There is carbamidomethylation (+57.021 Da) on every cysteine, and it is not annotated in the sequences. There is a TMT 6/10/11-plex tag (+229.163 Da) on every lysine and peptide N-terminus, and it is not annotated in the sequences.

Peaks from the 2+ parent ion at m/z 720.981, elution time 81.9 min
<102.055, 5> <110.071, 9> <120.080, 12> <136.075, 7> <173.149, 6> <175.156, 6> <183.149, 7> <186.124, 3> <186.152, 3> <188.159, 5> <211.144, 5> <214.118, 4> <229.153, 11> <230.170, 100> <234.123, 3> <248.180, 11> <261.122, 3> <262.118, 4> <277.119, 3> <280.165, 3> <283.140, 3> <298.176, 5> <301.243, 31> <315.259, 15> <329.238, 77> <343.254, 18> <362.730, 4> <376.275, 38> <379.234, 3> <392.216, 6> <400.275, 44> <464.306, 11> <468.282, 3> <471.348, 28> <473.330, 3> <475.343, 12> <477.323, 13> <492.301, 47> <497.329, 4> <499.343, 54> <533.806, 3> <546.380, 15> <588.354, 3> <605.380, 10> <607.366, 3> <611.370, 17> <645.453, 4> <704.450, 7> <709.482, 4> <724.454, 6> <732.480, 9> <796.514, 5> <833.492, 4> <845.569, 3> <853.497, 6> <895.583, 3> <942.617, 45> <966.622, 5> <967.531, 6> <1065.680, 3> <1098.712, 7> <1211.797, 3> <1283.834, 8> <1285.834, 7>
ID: IGVPLSVAVK
P(correct): 99%
Other candidates: none in contention
PTMs: only the fixed ones
Intensity explained: 52%
Backbone bonds with an ion: 9 of 9
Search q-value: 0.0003
Order not shown by the fragments: none
Peaks accounted for: 376.275 y1 | 475.343 y2 | 546.380 y3 | 645.453 y4 | 732.480 y5 | 845.569 y6 | 942.617 y7 | 1098.712 y9 | 343.254 b1 | 400.275 b2 | 499.343 b3 | 709.482 b5 | 796.514 b6 | 895.583 b7 | 966.622 b8 | 1065.680 b9 | 315.259 a1 | 471.348 a3 | 280.165 int PLS-H2O | 298.176 int PLS | 468.282 int PLSVA | 230.170 whole tag
Further peaks fit a co-eluting peptide: VPANLENVNFEVQTK [z=3] - 477.323 y2 | 497.329 b3 | 605.380 y3 | 611.370 b4 | 704.450 y4 | 724.454 b5 | 833.492 y5 | 853.497 b6

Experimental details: organism=Bos taurus. The sample: material: serum; time: 12-24 h after calving; mixed groups: retained placenta and physiologic puerperium samples plus pooled internal standard. Protease: trypsin. Mass spectrometer used: Q Exactive.